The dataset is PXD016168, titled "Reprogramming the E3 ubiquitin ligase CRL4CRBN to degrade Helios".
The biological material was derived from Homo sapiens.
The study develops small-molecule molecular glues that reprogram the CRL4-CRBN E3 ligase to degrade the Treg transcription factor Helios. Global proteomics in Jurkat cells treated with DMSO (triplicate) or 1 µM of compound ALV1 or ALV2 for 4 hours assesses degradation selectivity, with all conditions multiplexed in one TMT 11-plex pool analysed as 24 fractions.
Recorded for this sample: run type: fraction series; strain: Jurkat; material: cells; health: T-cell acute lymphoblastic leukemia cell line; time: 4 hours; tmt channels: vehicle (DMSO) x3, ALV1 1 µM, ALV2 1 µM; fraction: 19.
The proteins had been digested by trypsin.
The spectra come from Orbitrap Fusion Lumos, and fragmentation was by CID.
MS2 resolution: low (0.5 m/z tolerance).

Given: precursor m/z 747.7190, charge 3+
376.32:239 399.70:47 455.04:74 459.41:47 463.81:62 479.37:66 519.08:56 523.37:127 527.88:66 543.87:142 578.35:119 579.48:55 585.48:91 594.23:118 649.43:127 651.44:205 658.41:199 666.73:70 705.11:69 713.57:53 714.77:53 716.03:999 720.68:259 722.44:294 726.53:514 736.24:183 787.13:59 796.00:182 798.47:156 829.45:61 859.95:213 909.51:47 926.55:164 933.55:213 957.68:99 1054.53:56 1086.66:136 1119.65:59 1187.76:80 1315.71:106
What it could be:
- (+229.16)-IHVSYQETQQM(+15.99)QM(+15.99)K(+229.16), 0.99
Modified residues: a TMT 6/10/11-plex tag on the N-terminus, oxidation on M11, oxidation on M13 and a TMT 6/10/11-plex tag on K14; Monoisotopic mass: 2240.1335 Da; Share of listed intensity explained: 60%; Protein match: Kinectin (KTN1, Q86UP2); Order not shown by the fragments: I1-V3, S4-Y5
Peaks accounted for:
  376.32 y(1)
  399.70 y(4)++
  463.81 y(5)++
  479.37 b(6)++
  523.37 y(2)
  527.88 y(6)++
  543.87 b(7)++
  578.35 y(7)++
  579.48 b(3)
  585.48 b(8)-H2O++
  594.23 b(8)++
  649.43 b(9)-H2O++ or b(4)-NH3
  651.44 y(3)
  658.41 b(9)++
  713.57 b(10)-H2O++
  722.44 b(10)++
  787.13 b(11)-H2O++
  796.00 b(11)++
  798.47 y(4)
  829.45 b(5)
  859.95 b(12)++
  909.51 y(5)-NH3
  926.55 y(5)
  933.55 b(13)++
  957.68 b(6)
  1054.53 y(6)
  1086.66 b(7)
  1187.76 b(8)
  1315.71 b(9)